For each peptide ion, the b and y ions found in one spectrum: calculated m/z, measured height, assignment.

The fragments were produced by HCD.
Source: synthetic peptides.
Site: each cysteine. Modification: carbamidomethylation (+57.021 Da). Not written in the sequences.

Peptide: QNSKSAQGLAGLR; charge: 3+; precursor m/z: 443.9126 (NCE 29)
175.119	160 "y1"
208.634	40 "y4++"
243.109	20 "b2"
288.203	30 "y2"
345.224	390 "y3"
416.262	1000 "y4"
500.799	30 "y10++"
529.346	160 "y5"
544.315	60 "y11++"
586.367	580 "y6"
601.336	60 "y12++"
616.305	90 "b6"
714.426	50 "y7"
785.463	30 "y8"
872.495	90 "y9"

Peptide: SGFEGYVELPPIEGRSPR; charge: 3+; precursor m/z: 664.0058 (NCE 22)
292.129	130 "b3"
421.172	150 "b4"
478.193	60 "b5"
504.783	400 "y9++"
561.325	240 "y10++"
625.846	700 "y11++"
641.257	150 "b6"
675.380	870 "y12++"
740.325	110 "b7"
756.912	320 "y13++"
785.423	1000 "y14++"
849.944	410 "y15++"
923.478	30 "y16++"
982.452	70 "b9"

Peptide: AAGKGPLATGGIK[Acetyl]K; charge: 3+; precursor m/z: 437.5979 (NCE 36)
143.081	300 "b2"
147.113	140 "y1"
241.640	30 "b6++"
244.166	20 "y4++"
272.676	30 "y5++"
317.218	1000 "y2"
323.200	30 "y6++"
328.198	70 "b4"
385.219	100 "b5"
430.302	140 "y3"
482.272	80 "b6"
487.324	300 "y4"
544.345	720 "y5"
584.856	10 "y12++"
595.356	250 "b7"
645.393	330 "y6"
666.393	120 "b8"
716.430	150 "y7"
829.514	20 "y8"
926.567	50 "y9"
983.588	80 "y10"

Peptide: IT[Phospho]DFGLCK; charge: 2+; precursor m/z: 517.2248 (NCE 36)
147.113	120 "y1"
295.105	20 "b2"
307.143	1000 "y2"
312.662	10 "y5++"
420.228	160 "y3"
477.249	480 "y4"
624.317	530 "y5"
739.344	210 "y6"

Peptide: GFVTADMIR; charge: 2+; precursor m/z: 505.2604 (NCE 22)
175.119	30 "y1"
205.097	490 "b2"
288.203	20 "y2"
304.166	250 "b3"
353.681	30 "y6++"
403.215	280 "y7++"
405.213	110 "b4"
419.243	40 "y3"
476.250	30 "b5"
476.750	20 "y8++"
534.270	180 "y4"
605.308	360 "y5"
706.355	1000 "y6"
805.424	370 "y7"

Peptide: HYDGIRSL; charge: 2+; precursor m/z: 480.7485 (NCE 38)
110.071	1000 "H immonium"
132.102	130 "y1"
219.134	100 "y2"
301.130	120 "b2"
375.235	20 "y3"
473.178	30 "b4"
545.341	410 "y5"
586.262	20 "b5"
660.367	210 "y6"
823.431	340 "y7"

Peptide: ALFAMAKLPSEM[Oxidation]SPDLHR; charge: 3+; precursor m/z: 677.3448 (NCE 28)
175.119	150 "y1"
185.128	550 "b2"
312.178	60 "y2"
319.174	140 "y5++"
332.197	460 "b3"
362.690	50 "y6++"
403.234	210 "b4"
425.262	180 "y3"
436.208	80 "y7++"
500.729	20 "y8++"
534.274	80 "b5"
540.289	50 "y4"
592.772	430 "y10++"
605.312	60 "b6"
637.342	400 "y5"
649.314	220 "y11++"
713.361	290 "y12++"
724.374	270 "y6"
748.880	580 "y13++"
814.400	850 "y14++"
846.491	90 "b8"
849.919	1000 "y15++"
871.409	110 "y7"
923.453	960 "y16++"
1000.452	50 "y8"
1087.484	50 "y9"
1184.536	760 "y10"
1297.620	140 "y11"

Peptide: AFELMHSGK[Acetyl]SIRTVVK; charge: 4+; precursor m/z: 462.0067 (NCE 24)
147.113	50 "y1"
219.113	120 "b2"
348.155	10 "b3"
418.582	50 "y11+++"
462.262	190 "y12+++"
499.957	180 "y13+++"
515.324	30 "y9++"
542.971	1000 "y14+++"
558.840	130 "y10++"
591.994	500 "y15+++"
627.370	160 "y11++"
692.890	140 "y12++"
749.432	60 "y13++"
800.419	10 "b14++"

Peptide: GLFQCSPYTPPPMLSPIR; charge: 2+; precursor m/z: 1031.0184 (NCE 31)
175.119	70 "y1"
288.203	160 "y2"
318.181	70 "b3"
385.256	60 "y3"
472.288	90 "y4"
504.289	40 "y9++"
606.270	30 "b5"
693.302	60 "b6"
813.465	40 "y7"
910.518	110 "y8"
1007.571	1000 "y9"
1054.466	50 "b9"
1108.618	100 "y10"
1271.682	40 "y11"
1368.734	410 "y12"
1455.766	130 "y13"
1615.797	40 "y14"

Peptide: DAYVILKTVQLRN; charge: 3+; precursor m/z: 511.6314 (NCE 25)
133.061	50 "y1"
187.071	170 "b2"
289.162	10 "y2"
350.135	300 "b3"
402.246	40 "y3"
429.761	130 "y7++"
449.203	90 "b4"
486.303	260 "y8++"
530.305	100 "y4"
542.846	1000 "y9++"
562.287	20 "b5"
592.380	980 "y10++"
629.373	40 "y5"
673.911	610 "y11++"
675.371	20 "b6"
700.917	20 "b12++"
709.430	10 "y12++"
730.421	110 "y6"
858.516	40 "y7"
904.514	10 "b8"
971.600	20 "y8"

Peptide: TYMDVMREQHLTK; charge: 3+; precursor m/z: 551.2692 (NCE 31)
147.113	40 "y1"
248.160	100 "y2"
265.118	150 "b2"
361.245	40 "y3"
498.303	20 "y4"
521.777	20 "y8++"
571.311	130 "y9++"
628.824	200 "y10++"
694.345	1000 "y11++"
702.824	20 "b11++"
775.876	180 "y12++"
911.506	10 "y7"

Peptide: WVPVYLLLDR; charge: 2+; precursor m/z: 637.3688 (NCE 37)
175.119	340 "y1"
286.155	80 "b2"
290.146	40 "y2"
403.230	90 "y3"
494.795	30 "y8++"
516.314	200 "y4"
629.398	250 "y5"
792.461	840 "y6"
891.530	260 "y7"
988.583	1000 "y8"
1087.651	10 "y9"